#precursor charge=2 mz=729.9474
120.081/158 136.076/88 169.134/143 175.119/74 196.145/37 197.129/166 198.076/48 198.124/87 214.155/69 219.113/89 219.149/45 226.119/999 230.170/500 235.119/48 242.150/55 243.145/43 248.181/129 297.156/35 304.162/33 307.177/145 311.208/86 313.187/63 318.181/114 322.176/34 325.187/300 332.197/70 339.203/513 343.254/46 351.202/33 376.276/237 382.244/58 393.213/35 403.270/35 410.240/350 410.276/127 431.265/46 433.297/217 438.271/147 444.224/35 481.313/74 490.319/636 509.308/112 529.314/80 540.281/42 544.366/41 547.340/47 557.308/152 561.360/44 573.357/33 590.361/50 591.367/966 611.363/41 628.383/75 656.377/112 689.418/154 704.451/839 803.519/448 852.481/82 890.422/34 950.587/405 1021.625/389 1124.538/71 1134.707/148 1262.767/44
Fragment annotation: {"y1+": 376.276, "y2+": 433.297, "y3+": 490.319, "y4+": 591.367, "y5+": 704.451, "y6+": 803.519, "y7+": 950.587, "y8+": 1021.625, "y9+": 1134.707, "y10+": 1262.767, "b2+": 197.129, "b3+": 325.187, "b4+": 438.271, "b5+": 509.308, "b6+": 656.377, "y4-H2O+": 573.357, "b3-H2O+": 307.177, "a2+": 169.134, "a4+": 410.276, "a5+": 481.313, "a6+": 628.383, "int(PQ-CO)": 198.124, "int(QI-CO)": 214.155, "int(AF)": 219.113, "int(PQ)": 226.119, "int(QI)": 242.150, "int(QIA)": 313.187, "int(AFV)": 318.181, "int(IAF)": 332.197, "int(PQI)": 339.203, "int(PQIA)": 410.240, "int(IAFV)": 431.265, "int(PQIAF)": 557.308, "Imm-F": 120.081, "cleaved tag": 230.170}
Peptide candidates:
- VPQIAFVITGGK[TMT6plex]	high
Modified residues: a TMT 6/10/11-plex tag on K12; Precursor mass error: -0.4 ppm; Share of listed intensity explained: 85%; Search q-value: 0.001; Protein: Collagen alpha-3(VI) chain (COL6A3, P12111); Position in protein: 1743-1754; Neutral mass: 1457.880 Da

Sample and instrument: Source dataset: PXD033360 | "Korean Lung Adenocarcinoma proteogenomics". The sample was taken from Homo sapiens. The sample: material: lung tissue; clinical group: never-smoker lung adenocarcinoma without EGFR or ALK alteration; extract: tryptic peptides, high-pH reversed-phase fraction, global proteome; fraction: 19. Digestion was done with trypsin. These are HCD spectra acquired on Q Exactive.